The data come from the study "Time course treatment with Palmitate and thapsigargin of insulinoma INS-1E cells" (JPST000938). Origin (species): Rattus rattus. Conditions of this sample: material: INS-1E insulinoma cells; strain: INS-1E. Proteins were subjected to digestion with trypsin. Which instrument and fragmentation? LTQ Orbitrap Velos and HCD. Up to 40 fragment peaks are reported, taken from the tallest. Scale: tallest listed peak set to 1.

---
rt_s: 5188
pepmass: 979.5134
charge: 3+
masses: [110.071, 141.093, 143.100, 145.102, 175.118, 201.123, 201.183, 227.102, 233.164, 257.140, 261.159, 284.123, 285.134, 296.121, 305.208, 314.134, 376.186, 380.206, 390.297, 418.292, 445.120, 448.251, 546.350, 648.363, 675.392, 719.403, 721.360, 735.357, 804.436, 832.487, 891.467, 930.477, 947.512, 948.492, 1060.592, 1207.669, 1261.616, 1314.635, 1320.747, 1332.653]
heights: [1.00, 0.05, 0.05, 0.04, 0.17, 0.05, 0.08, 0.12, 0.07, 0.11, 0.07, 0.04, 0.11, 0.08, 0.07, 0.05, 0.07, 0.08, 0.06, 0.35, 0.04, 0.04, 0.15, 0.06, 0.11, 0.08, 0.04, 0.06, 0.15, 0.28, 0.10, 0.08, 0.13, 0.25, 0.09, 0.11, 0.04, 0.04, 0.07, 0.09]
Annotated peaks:
immonium H	110.071
y1	175.118
internal SL	201.123
internal PE	227.102
internal FL-CO	233.164
internal HF-CO	257.140
internal FL	261.159
internal GPE	284.123
internal HF	285.134
internal PES-H2O	296.121
whole tag	305.208
internal PES	314.134
internal FLD	376.186
a1	390.297
b1	418.292
y4	448.251
b2	546.350
y6	648.363
b3	675.392
y7	719.403
b11++	735.357
b4	804.436
y8	832.487
b5	891.467
b6-H2O	930.477
y9	947.512
b6	948.492
y10	1060.592
y11	1207.669
b9	1261.616
b10-H2O	1314.635
y12	1320.747
b10	1332.653
Likeliest peptide: [+304.2054]-IQEESGPESAHFLFLDLASLSSVR (high, 99%)
Calculated monoisotopic mass: 2935.5234 Da | Mass error: -1.7 ppm | Matched intensity: 92% | Cleavages seen: 18 of 23 | Measured neutral mass: 2935.518 Da